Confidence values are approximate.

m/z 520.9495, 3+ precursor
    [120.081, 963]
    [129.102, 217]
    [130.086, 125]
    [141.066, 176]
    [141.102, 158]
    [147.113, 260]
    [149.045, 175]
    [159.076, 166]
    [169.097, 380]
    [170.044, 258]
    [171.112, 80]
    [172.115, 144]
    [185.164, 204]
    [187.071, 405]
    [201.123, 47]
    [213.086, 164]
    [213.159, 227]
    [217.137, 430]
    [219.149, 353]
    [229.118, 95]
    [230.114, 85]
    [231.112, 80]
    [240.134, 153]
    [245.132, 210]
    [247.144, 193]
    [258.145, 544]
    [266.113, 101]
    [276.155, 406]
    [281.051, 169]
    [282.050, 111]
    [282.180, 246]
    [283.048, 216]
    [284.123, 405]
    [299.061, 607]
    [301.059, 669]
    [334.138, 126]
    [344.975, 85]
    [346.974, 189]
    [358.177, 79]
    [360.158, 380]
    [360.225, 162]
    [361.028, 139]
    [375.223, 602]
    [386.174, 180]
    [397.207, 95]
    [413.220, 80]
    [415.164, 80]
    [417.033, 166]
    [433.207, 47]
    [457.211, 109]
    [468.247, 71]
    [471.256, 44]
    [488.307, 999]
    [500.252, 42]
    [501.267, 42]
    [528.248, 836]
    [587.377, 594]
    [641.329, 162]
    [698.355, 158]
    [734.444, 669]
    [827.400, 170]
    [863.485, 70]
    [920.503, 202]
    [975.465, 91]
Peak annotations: y1 +K 147.113, y2 +E 276.155, y3 +V 375.223, y4 +L 488.307, y5 +V 587.377, y6 +F 734.444, y7 +E 863.485, y8 +G 920.503, b2 +ML 245.132, b3 +D 360.158, b4 +P 457.211, b5 +A 528.248, b6 +L 641.329, b7 +G 698.355, b8 +E 827.400, y1-H2O 129.102, y1-NH3 130.086, y2-H2O 258.145, a2 217.137, a5 500.252, internal PA-CO 141.102, internal GE-CO 159.076, internal PA 169.097, internal LG 171.112, internal VL-CO 185.164, internal GE 187.071, internal LD-CO 201.123, internal DP 213.086, internal VL 213.159, internal FV-CO 219.149, internal LD 229.118, internal FV 247.144, internal PAL 282.180, internal DPA 284.123, internal GEF 334.138, internal FVL 360.225, internal LDPA 397.207, internal GEFV 433.207, internal PALGE 468.247, immonium F 120.081
Rank 1: MLDPALGEFVLVEK, probability 0.99
Modifications: none | Matched intensity: 74% | Backbone bonds with an ion: 12 of 13 | Species: Homo sapiens | Precursor neutral mass: 1559.827 Da

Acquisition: Organism of origin: Homo sapiens. Fragmentation was carried out by HCD.